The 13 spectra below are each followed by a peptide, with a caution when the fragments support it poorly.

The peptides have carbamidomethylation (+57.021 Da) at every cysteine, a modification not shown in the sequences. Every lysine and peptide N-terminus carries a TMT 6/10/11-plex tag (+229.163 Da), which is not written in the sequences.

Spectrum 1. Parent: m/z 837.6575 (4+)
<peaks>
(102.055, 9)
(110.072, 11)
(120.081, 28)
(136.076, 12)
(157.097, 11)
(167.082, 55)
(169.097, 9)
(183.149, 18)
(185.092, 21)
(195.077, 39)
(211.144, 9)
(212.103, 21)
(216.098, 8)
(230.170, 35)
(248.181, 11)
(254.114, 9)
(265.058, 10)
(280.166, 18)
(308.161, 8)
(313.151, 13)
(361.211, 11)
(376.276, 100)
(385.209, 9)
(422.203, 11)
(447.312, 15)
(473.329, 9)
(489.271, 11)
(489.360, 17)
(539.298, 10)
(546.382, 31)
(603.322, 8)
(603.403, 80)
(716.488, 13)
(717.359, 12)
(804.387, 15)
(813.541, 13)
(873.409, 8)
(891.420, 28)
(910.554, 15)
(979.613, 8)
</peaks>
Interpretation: no peptide assigned
Observed mass: 3346.601 Da

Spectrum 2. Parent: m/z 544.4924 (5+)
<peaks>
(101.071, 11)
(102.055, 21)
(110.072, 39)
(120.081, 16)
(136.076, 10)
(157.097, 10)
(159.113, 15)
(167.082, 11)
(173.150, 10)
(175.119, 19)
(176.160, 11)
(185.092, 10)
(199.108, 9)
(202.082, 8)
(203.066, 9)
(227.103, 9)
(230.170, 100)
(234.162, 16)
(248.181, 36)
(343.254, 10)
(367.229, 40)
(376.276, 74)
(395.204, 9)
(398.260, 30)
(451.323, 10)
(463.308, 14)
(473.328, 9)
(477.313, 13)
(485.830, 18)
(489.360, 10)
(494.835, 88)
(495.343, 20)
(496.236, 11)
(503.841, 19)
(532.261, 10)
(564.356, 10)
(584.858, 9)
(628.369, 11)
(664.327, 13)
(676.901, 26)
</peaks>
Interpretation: no reliable match
Observed mass: 2717.426 Da

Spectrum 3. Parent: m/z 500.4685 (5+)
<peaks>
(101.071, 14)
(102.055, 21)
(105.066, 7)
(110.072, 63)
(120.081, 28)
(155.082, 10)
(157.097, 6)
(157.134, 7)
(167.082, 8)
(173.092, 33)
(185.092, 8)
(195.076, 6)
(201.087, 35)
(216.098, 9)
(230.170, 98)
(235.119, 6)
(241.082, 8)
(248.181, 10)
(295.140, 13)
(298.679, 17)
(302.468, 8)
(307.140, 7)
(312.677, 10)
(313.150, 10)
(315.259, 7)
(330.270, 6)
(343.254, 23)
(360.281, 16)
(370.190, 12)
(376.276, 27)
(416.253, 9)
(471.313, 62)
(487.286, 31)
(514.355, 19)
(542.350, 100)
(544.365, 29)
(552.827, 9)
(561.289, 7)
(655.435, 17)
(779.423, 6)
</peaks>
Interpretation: no confident match
Observed mass: 2497.306 Da

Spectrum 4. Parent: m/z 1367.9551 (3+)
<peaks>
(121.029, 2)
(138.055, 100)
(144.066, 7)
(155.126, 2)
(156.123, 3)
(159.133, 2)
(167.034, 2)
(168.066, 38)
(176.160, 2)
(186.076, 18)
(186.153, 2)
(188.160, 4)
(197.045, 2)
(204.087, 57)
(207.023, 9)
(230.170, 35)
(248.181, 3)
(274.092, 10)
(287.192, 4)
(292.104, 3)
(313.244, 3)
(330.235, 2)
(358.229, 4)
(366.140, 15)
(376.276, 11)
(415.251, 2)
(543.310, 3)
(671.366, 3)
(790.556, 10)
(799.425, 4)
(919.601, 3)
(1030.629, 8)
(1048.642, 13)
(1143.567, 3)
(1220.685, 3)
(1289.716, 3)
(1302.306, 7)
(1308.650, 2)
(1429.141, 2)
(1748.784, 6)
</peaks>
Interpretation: GAGQQQSQEMMEVDRRVES[+79.9663]EES[+79.9663]GDEEGKK with an M+1 precursor - 75%; or GAGQQQS[+79.9663]QEMMEVDRRVESEES[+79.9663]GDEEGKK with an M+1 precursor - 15%; or GAGQQQS[+79.9663]QEMMEVDRRVES[+79.9663]EESGDEEGKK with an M+1 precursor - 5%
Observed mass: 4100.843 Da (M+1 peak)
Labelled peaks, taking the likeliest candidate: y1 +K (376.28); y3 +GK (790.56); y4 +E (919.60); y5 +E (1048.64); y7 +GD (1220.69); b1 +G (287.19); b2 +A (358.23); b3 +G (415.25); b4 +Q (543.31); b5 +Q (671.37); b6 +Q (799.43); b9 +SQE (1143.57); b14 (1748.78); y5-H2O (1030.63); y8-H3PO4 (1289.72); a2 (330.24); cleaved tag (230.17)

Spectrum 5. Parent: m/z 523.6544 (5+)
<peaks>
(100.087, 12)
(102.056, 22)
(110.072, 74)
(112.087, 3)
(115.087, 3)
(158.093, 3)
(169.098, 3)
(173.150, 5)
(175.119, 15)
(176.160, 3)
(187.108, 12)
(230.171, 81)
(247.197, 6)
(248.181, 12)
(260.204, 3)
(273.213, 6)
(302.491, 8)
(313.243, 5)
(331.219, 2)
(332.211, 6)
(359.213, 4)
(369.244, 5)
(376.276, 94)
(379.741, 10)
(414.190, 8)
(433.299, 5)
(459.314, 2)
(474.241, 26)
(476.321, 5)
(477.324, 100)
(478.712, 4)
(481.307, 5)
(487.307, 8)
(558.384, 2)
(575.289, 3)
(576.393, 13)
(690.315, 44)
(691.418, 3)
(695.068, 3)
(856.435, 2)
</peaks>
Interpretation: EDTDHEEKAS[+79.9663]NEDVTK - 99%
PTMs: phosphorylation on S10; Observed mass: 2613.236 Da
Labelled peaks: y1 +K (376.28); y2 +T (477.32); y3 +V (576.39); y4 +D (691.42); b1 +E (359.21); b2 +D (474.24); b3 +T (575.29); b4 +D (690.32); b5^2 +H (414.19); b6^2 +E (478.71); y2-H2O (459.31); y3-H2O (558.38); a1 (331.22); int(EK) (487.31); imm. E (102.06); imm. H (110.07); cleaved tag (230.17)

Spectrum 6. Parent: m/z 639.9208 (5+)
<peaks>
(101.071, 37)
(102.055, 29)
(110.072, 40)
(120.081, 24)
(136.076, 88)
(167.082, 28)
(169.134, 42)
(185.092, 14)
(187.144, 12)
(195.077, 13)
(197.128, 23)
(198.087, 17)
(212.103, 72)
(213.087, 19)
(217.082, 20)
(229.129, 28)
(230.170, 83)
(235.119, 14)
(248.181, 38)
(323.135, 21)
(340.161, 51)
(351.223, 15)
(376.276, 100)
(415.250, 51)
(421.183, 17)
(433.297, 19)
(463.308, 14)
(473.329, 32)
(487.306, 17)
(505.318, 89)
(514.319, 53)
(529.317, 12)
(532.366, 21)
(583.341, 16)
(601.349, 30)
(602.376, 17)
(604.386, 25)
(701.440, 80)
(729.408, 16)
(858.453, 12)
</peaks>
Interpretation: not identified
Observed mass: 3194.568 Da

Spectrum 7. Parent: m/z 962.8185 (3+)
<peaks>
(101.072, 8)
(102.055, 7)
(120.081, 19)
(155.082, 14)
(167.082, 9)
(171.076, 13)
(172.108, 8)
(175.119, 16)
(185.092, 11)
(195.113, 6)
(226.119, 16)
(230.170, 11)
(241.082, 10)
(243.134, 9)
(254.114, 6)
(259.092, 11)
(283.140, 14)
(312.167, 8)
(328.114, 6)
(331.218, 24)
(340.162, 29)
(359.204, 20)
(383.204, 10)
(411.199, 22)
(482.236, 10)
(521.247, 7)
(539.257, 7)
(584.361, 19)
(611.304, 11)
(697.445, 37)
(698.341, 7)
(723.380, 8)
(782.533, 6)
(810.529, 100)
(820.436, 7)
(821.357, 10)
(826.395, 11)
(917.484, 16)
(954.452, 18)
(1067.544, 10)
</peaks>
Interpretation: unknown
Observed mass: 2885.434 Da

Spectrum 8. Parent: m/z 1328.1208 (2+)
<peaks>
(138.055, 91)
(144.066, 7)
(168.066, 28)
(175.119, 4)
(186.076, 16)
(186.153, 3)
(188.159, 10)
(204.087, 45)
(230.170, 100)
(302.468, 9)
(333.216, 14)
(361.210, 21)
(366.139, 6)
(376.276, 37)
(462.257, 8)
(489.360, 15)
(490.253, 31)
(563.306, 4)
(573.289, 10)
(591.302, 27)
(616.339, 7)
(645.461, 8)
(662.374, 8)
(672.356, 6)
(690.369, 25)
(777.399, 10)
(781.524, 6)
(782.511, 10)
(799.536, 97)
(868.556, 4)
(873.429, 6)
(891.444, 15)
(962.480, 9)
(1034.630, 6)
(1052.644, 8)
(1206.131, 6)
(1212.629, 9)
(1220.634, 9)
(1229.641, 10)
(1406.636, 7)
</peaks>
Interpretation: no reliable match
Observed mass: 2654.227 Da

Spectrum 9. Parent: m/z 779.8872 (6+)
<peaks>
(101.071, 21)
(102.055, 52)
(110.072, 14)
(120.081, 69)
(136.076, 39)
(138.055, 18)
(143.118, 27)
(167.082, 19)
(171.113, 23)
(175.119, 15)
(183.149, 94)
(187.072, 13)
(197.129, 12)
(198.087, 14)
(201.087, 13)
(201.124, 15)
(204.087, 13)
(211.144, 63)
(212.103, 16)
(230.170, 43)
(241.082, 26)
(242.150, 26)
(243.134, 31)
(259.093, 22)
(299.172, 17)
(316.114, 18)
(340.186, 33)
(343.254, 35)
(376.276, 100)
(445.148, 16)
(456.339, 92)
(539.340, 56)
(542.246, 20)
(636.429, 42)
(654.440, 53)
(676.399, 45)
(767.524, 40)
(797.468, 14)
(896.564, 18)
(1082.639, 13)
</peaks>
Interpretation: no reliable match
Observed mass: 4673.280 Da

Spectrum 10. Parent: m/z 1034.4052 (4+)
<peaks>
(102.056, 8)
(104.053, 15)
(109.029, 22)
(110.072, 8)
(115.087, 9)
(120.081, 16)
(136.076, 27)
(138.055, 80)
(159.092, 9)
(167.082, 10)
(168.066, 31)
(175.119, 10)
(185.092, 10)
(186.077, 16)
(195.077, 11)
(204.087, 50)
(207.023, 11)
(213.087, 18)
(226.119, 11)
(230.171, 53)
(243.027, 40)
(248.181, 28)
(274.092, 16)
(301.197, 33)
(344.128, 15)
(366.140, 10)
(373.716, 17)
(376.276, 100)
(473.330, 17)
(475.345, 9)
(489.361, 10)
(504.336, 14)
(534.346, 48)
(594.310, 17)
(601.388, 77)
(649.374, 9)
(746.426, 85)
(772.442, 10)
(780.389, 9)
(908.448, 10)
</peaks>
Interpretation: unknown
Observed mass: 4133.592 Da

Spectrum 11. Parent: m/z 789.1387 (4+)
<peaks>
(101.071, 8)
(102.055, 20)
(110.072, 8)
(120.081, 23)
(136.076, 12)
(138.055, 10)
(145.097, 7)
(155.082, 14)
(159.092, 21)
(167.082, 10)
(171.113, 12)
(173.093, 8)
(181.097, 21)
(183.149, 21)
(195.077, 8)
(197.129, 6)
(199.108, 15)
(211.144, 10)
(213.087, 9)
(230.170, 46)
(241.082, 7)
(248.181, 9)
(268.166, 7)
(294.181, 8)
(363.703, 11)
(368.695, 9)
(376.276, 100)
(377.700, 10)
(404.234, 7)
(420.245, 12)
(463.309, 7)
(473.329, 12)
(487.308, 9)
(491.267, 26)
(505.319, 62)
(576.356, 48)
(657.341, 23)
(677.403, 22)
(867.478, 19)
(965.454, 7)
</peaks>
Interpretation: no confident match
Observed mass: 3152.526 Da

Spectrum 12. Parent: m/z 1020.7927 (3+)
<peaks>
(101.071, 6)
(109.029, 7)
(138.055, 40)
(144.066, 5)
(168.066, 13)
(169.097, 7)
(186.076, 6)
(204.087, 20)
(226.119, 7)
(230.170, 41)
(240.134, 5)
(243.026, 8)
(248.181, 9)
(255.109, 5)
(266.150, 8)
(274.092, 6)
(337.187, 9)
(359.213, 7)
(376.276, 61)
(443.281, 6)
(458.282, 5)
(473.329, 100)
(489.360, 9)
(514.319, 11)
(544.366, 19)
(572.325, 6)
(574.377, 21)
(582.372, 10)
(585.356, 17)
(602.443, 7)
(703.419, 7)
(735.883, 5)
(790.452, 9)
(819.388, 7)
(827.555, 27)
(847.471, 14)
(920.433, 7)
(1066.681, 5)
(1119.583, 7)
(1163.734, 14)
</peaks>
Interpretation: no peptide assigned
Observed mass: 3059.356 Da

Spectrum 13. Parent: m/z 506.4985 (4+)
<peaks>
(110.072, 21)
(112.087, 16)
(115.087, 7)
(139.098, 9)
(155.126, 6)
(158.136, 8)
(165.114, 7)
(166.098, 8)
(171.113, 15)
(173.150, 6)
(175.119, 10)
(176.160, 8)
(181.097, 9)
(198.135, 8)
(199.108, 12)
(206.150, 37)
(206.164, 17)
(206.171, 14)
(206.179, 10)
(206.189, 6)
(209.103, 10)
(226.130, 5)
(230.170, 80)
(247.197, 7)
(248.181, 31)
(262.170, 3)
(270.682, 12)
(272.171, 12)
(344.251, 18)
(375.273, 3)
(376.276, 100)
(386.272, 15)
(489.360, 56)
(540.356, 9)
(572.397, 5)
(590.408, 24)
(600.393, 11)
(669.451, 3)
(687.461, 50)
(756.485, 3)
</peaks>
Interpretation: RHS[+79.9663]RS[+79.9663]RS[+79.9663]PTIK - 90%
PTMs: phosphorylation on S3, phosphorylation on S5 and phosphorylation on S7; Observed mass: 2021.965 Da
Labelled peaks: y1 +K (376.28); y2 +I (489.36); y3 +T (590.41); y4 +P (687.46); b1 +R (386.27); b2^2 +H (262.17); y3-H2O (572.40); y4-H2O (669.45); y5-H3PO4 (756.49); int(PT-CO) (171.11); int(PT-H2O) (181.10); int(PT) (199.11); imm. H (110.07); imm. R-NH3 (112.09); cleaved tag (230.17)

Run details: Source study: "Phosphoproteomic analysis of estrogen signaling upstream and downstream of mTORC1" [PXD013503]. The sample was obtained from Homo sapiens. What were the spectra measured on? Q Exactive.